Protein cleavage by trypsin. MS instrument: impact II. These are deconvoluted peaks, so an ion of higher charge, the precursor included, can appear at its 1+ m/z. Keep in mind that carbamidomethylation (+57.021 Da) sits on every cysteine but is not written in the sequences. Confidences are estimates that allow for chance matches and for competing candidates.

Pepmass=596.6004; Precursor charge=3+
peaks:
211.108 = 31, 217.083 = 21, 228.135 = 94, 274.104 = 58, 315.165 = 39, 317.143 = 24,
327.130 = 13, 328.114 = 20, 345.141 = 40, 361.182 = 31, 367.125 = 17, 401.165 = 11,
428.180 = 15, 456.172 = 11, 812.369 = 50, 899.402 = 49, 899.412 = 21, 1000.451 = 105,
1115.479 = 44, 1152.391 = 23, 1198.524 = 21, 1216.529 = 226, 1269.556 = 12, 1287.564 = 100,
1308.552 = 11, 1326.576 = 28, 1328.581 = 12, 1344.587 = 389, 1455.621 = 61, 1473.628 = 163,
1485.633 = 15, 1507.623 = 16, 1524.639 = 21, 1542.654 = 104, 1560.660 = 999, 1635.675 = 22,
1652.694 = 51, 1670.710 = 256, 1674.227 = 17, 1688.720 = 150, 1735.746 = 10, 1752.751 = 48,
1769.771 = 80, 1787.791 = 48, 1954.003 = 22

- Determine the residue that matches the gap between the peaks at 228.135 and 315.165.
  The gap comes to 87.030. The residue that fits is serine (S), residue mass 87.032.

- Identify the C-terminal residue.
  G, glycine.

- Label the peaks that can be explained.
  y3 +ERG (361.182), y6 +CYK (812.369), y7 +S (899.402), y8 +T (1000.451), y9 +D (1115.479), y10 +T (1216.529), y11 +A (1287.564), y12 +G (1344.587), y13 +E (1473.628), y14 +S (1560.660), y15 +Q (1688.720), b2 +VQ (228.135), b3 +S (315.165), y10-H2O (1198.524), y11-H2O (1269.556), y12-H2O (1326.576), y13-H2O (1455.621), y14-H2O (1542.654), y15-H2O (1670.710), b2-NH3 (211.108), precursor (1787.791), internal-SE (217.083), internal-SEG (274.104), internal-QSE-H2O (327.130), internal-QSE (345.141)

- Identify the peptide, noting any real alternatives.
  VQSEGATDTSCYKERG
Certainty: 0.99

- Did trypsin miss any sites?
  The missed-cleavage count is 2, with no cut after K13 and R15.

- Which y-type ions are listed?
  y3, y6, y7, y8, y9, y10, y11, y12, y13, y14 and y15.

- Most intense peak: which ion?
  m/z 1560.660 is due to y14, that is, the last 14 residues (SEGATDTSCYKERG), charge 1+.